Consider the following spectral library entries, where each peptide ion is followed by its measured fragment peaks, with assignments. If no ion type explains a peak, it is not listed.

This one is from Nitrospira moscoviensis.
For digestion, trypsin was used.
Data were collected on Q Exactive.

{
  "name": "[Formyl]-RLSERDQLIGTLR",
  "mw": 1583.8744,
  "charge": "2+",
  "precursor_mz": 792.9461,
  "mz_values": [112.087, 157.108, 175.119, 185.104, 446.274, 514.264, 559.357, 670.371, 700.896, 705.891, 768.370, 783.941, 784.436, 800.501, 898.499, 915.523, 1071.630],
  "intensity_values": [48, 63, 356, 61, 66, 144, 50, 59, 50, 64, 62, 441, 1000, 293, 63, 110, 41],
  "ion": ["R-NH3 immonium", "a1", "y1", "b1", "y4", "b4", "y5", "b5", "y12^2", "b12^2", "b6-NH3", "p-H2O^2", "p-NH3^2", "y7", "y8-NH3", "y8", "y9"]
}
Match probability: 85%